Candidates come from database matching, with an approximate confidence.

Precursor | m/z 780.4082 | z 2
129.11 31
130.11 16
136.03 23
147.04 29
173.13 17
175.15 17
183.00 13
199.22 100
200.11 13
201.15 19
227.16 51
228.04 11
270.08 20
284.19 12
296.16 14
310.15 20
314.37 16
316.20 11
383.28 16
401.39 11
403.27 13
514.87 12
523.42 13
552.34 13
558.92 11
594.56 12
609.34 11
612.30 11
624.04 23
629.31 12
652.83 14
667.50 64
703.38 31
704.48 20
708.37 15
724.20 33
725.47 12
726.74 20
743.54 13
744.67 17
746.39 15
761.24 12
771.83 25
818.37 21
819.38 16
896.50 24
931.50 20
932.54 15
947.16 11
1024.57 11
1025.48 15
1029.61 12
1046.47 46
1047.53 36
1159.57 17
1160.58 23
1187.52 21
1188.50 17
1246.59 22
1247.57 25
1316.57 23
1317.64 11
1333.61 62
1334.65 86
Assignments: no ion series assigned
Match: unassigned

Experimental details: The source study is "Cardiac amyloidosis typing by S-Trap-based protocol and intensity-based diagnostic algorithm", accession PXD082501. The sample comes from Homo sapiens. Experimental condition: material: endomyocardial biopsy, amyloid-rich microdissected area; clinical group: cardiac amyloidosis; extract: S-Trap tryptic digest. Digestion enzyme: trypsin. Instrument and fragmentation method: Orbitrap Fusion, HCD. Fragments were measured at unit resolution, so match them within 0.5 m/z.